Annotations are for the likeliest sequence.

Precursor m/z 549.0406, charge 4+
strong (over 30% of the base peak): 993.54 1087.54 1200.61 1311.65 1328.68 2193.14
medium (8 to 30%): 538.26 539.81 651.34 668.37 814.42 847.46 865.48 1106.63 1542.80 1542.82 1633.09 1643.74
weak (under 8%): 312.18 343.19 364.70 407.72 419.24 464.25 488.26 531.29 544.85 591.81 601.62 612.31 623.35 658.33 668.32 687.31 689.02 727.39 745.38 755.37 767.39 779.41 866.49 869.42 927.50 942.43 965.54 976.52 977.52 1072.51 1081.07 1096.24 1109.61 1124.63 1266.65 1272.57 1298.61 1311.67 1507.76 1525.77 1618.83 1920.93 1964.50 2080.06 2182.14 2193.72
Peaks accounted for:
1087.54,y9
2193.14,precursor
1200.61,y10
1328.68,y11
1311.65,y11-NH3
993.54,b8
651.34,b6
865.48,b7
538.26,b5
814.42,y7
1106.63,b9
847.46,b7-H2O
1542.82,y12
965.54,a8
1266.65,b10
927.50,y8
727.39,y6
488.26,b8-H2O++
2080.06,y17
407.72,y7++
623.35,a6
977.52,b8-NH3 isotope
591.81,y10-H2O++
976.52,b8-NH3
1618.83,b14-H2O
464.25,y8++
1525.77,y12-NH3
343.19,int. K[+86.0368]Q
Hits:
1) LSHEALK[+86.0368]QIC[+57.0215]LSGLHSWK	90%
Chemical formula: C98H157N27O28S
Calculated mass: 2192.1412 Da
Precursor mass error: -3.6 ppm
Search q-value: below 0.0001
Source protein: Carnitine O-palmitoyltransferase 1, liver isoform (Cpt1a, P97742)
Residues: 23-40
Species: Mus musculus
Observed mass: 2192.133 Da

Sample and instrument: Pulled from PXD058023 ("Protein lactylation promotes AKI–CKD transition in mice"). The analysed material came from Mus musculus. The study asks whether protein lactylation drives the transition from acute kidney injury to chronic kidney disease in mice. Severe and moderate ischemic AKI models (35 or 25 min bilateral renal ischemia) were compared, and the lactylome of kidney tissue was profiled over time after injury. Experimental condition: material: kidney. Proteolysis was carried out with trypsin. Data were collected on timsTOF Pro. Fragment peaks have been charge-reduced to 1+ wherever their charge could be determined.